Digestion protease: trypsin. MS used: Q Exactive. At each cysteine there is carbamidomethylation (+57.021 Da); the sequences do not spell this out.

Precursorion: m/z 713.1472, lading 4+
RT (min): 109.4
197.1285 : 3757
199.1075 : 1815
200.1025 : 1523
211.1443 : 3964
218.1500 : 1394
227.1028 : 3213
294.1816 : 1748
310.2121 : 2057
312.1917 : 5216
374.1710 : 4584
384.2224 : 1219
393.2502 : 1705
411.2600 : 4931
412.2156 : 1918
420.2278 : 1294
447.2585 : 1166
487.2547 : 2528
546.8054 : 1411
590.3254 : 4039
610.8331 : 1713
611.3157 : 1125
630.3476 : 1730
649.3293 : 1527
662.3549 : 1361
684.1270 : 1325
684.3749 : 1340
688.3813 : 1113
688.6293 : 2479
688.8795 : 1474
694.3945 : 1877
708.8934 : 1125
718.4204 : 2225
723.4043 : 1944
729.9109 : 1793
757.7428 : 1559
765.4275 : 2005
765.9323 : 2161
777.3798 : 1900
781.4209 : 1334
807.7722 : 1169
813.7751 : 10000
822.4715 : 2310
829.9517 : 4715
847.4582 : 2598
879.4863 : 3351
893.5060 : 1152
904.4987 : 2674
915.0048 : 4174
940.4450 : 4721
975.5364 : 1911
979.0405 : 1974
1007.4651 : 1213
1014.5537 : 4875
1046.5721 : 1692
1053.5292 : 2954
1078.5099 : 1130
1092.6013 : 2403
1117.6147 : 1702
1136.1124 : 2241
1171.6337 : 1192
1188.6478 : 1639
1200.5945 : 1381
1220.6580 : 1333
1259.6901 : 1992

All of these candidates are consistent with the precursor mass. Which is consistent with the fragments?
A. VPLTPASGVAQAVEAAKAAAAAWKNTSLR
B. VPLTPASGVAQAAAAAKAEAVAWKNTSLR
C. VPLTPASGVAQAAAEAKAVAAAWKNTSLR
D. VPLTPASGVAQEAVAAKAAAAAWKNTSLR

Selected: A, VPLTPASGVAQAVEAAKAAAAAWKNTSLR. The b and y ions that match come to 30 for A, 21 for B, 23 for C and 28 for D.

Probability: 0.99
Fragment assignments:
* 590.33 = y5
* 718.42 = y6
* 904.50 = y7
* 975.54 = y8
* 1046.57 = y9
* 1117.61 = y10
* 1188.65 = y11
* 1259.69 = y12
* 630.35 = y12^2+
* 694.39 = y13^2+
* 729.91 = y14^2+
* 765.43 = y15^2+
* 829.95 = y16^2+
* 879.49 = y17^2+
* 915.00 = y18^2+
* 979.04 = y19^2+
* 1014.55 = y20^2+
* 1136.11 = y23^2+
* 757.74 = y23^3+
* 1171.63 = y24^2+
* 781.42 = y24^3+
* 813.78 = y25^3+
* 847.46 = y26^3+
* 688.38 = y28^4+
* 197.13 = b2
* 310.21 = b3
* 411.26 = b4
* 723.40 = b8
* 822.47 = b9
* 893.51 = b10
* 1092.60 = b12
* 393.25 = b4-H2O
* 708.89 = prec-NH3^4+
* 199.11 = TP internal
* 200.10 = AQ internal
* 211.14 = PL internal
* 294.18 = PLT-H2O internal
* 312.19 = PLT internal
* 412.22 = PASGV internal
* 688.63 = y28^4+ isotope
* 688.88 = y28^4+ 2nd isotope
* 765.93 = y15^2+ isotope